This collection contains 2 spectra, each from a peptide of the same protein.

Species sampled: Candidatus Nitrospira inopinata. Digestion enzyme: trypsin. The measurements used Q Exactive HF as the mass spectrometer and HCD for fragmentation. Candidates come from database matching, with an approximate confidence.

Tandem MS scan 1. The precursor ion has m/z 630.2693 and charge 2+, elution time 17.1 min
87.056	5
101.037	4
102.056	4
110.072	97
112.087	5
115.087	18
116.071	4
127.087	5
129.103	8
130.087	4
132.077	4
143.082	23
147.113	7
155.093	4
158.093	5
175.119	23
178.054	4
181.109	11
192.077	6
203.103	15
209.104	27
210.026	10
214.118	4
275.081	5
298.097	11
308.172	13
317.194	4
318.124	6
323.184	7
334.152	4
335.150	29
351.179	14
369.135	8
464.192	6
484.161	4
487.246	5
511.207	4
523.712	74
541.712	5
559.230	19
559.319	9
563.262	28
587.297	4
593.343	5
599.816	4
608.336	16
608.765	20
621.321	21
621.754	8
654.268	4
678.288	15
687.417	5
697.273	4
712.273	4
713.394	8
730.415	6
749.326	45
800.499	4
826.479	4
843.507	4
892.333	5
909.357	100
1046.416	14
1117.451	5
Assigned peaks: 909.36 y7 | 110.07 H immonium | 523.71 y8++ | 749.33 y6 | 335.15 y2 | 563.26 y4 | 209.10 int(AH) | 175.12 y1 | 143.08 b1 | 559.23 y9++ | 115.09 a1 | 678.29 y5 | 1046.42 y8 | 351.18 b3 | 298.10 int(HC[Carbamidomethyl]) | 181.11 int(AH-CO) | 621.75 parent-NH3++ | 369.14 int(AHC[Carbamidomethyl]) | 323.18 a3 | 464.19 y3 | 318.12 y2-NH3 | 892.33 y7-NH3 | 158.09 y1-NH3 | 112.09 R-NH3 immonium | 1117.45 y9 | 511.21 b4 | 214.12 b2 | 697.27 b6 | 102.06 E immonium | 484.16 int(HC[Carbamidomethyl]AD)
Match: [Carbamyl]-VAHC[Carbamidomethyl]ADVEC[Carbamidomethyl]R - very likely

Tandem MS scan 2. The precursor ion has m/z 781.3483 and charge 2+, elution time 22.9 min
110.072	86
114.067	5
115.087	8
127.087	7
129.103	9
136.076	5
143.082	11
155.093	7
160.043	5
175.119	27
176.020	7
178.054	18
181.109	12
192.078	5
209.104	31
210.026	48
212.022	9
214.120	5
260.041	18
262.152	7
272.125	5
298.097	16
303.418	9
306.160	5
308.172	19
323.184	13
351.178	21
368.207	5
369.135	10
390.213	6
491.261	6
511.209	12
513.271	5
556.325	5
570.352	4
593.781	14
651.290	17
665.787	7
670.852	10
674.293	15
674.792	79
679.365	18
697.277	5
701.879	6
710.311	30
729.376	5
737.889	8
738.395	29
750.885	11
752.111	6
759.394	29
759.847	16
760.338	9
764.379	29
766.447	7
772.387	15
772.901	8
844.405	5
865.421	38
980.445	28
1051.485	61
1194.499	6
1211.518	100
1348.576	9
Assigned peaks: 1211.52 y10 | 110.07 H immonium | 674.79 y11++ | 1051.49 y9 | 865.42 y7 | 209.10 int(AH) | 710.31 y12++ | 764.38 y6 | 980.45 y8 | 175.12 y1 | 351.18 b3 | 651.29 y5 | 298.10 int(HC[Carbamidomethyl]) | 323.18 a3 | 181.11 int(AH-CO) | 511.21 b4 | 143.08 b1 | 369.14 int(AHC[Carbamidomethyl]) | 1348.58 y11 | 115.09 a1 | 665.79 y11-H2O++ | 262.15 y2 | 1194.50 y10-NH3 | 491.26 y4 | 390.21 y3 | 214.12 b2 | 697.28 b6
Match: [Carbamyl]-VAHC[Carbamidomethyl]ADTLC[Carbamidomethyl]TQSR - very likely

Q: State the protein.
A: Uncharacterized protein (NITINOP_1004, A0A0S4KUG9).

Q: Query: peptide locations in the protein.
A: VAHCADTLCTQSR (486-498), VAHCADVECR (636-645).

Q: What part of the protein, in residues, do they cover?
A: Together they cover 23 out of 750 residues (3%).